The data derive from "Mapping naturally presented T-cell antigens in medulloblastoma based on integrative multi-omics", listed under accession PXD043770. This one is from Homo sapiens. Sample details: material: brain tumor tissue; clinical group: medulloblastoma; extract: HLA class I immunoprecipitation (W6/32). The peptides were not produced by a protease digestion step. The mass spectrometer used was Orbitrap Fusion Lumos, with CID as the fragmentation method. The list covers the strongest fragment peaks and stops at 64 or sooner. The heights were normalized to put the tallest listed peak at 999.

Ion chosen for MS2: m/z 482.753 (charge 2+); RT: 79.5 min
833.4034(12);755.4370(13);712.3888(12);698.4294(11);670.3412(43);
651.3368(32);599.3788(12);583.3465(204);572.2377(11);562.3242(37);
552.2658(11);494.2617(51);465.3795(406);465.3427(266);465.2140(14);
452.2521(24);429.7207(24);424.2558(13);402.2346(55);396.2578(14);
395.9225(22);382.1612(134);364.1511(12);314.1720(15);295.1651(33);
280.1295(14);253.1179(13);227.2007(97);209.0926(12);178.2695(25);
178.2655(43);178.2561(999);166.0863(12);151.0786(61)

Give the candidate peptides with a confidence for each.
{"DVVVGLESF": "99%"}

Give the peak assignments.
166.0863	y1
253.1179	y2
382.1612	y3
552.2658	y5
651.3368	y6
314.1720	b3
583.3465	b6
712.3888	b7
364.1511	y3-H2O
452.2521	b5-H2O

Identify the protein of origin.
Elongator complex protein 4 (ELP4, Q96EB1), residues 322 to 330.

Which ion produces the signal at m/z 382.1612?
m/z 382.1612 is y3: the last 3 residues (ESF), charge 1+.

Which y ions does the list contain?
y1, y2, y3, y5 and y6.

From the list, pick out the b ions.
b3, b6 and b7.